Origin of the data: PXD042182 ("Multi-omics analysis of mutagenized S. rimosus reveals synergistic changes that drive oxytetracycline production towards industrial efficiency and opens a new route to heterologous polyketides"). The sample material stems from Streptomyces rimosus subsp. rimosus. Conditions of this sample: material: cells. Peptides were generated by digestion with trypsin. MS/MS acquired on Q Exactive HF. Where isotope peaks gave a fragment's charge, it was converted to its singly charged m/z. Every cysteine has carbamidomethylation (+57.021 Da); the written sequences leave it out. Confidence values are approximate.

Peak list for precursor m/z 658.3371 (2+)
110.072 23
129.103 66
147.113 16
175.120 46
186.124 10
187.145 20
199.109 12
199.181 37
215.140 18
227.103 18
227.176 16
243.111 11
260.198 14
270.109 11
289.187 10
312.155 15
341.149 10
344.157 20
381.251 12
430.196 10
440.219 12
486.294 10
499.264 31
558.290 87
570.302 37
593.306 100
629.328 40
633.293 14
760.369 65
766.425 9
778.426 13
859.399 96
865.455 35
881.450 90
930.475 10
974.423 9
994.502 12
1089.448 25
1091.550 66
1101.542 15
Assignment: LTGNAVMAPGDAAK
ID confidence: confident, 99%
Modified residues: none; Formula: C55H94N16O19S; Monoisotopic mass: 1314.6602 Da; Mass error: -0.4 ppm; Intensity explained: 35%; Backbone bonds with an ion: 7 of 13; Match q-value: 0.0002; Source protein: Large ribosomal subunit protein bL35 (rpmI, A0ABY3ZF87); Protein positions: 44-57; Neutral mass: 1314.660 Da
Fragment annotation: 129.103 (y1-H2O), 147.113 (y1), 187.145 (a2), 215.140 (b2), 243.111 (internal GNA), 270.109 (internal PGD), 289.187 (y3), 341.149 (internal APGD), 344.157 (internal TGNA), 440.219 (b5-NH3), 558.290 (y6), 629.328 (y7), 760.369 (y8), 930.475 (y10), 1101.542 (y12)